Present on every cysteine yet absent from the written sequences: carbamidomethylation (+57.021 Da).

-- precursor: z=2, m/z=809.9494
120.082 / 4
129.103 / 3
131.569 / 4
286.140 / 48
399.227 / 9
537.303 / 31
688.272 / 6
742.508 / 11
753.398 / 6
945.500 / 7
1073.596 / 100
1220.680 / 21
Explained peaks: 120.082 = imm F; 129.103 = y(1)-H2O; 286.140 = b(3); 399.227 = b(4); 537.303 = y(9) 2+; 1073.596 = y(9); 1220.680 = y(10)
Candidates, best first:
* GDLLFPSIESEKRK [0.60]
* anything else [0.40]

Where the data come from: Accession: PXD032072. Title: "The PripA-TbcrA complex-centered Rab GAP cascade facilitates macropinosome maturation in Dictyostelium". Material from Dictyostelium discoideum was analysed. Proteolytic enzyme: trypsin. For these measurements the instrument was Q Exactive and fragmentation was done by HCD.